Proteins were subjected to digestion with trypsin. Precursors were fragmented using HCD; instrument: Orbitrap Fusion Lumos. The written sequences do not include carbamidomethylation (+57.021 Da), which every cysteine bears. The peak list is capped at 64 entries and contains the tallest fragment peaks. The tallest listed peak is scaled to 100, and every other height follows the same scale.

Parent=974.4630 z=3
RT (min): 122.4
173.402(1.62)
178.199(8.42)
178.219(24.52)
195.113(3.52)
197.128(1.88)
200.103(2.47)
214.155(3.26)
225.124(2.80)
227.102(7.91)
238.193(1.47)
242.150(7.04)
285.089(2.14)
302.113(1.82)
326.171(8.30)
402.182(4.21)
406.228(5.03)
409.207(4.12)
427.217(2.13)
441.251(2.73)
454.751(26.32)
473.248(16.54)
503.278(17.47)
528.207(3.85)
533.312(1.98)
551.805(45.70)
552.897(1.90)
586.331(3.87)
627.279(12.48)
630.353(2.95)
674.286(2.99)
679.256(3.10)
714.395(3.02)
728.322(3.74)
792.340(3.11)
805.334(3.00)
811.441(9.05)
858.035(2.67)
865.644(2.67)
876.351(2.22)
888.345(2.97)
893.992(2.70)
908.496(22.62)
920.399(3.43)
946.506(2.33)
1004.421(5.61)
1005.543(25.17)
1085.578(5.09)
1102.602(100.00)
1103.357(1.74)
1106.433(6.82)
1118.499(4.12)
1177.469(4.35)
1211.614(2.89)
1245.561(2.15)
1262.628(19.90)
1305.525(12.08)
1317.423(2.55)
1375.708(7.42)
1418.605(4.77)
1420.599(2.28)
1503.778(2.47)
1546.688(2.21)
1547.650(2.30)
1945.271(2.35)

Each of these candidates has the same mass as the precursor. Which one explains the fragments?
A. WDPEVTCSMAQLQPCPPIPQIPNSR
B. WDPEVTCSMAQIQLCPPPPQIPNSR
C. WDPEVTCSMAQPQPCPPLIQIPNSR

(B)
Matched fragment ions of the b and y series: 18 for A, 24 for B and 12 for C.

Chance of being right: 99%
Fragment assignments:
| m/z | ion |
|---|---|
| 195.113 | internal PP |
| 200.103 | internal AQ |
| 214.155 | internal QI-CO |
| 227.102 | internal PE |
| 242.150 | internal QI |
| 302.113 | b2 |
| 326.171 | internal PEV |
| 402.182 | internal QLC |
| 406.228 | y7++ |
| 427.217 | internal PEVT |
| 454.751 | y8++ |
| 473.248 | y4 |
| 503.278 | y9++ |
| 528.207 | b4 |
| 533.312 | internal PPPQI |
| 551.805 | y10++ |
| 586.331 | y5 |
| 627.279 | b5 |
| 674.286 | internal PEVTCS |
| 714.395 | y6 |
| 728.322 | b6 |
| 811.441 | y7 |
| 888.345 | b7 |
| 908.496 | y8 |
| 1005.543 | y9 |
| 1085.578 | y10-NH3 |
| 1102.602 | y10 |
| 1106.433 | b9 |
| 1177.469 | b10 |
| 1262.628 | y11 |
| 1305.525 | b11 |
| 1375.708 | y12 |
| 1418.605 | b12 |
| 1503.778 | y13 |
| 1546.688 | b13 |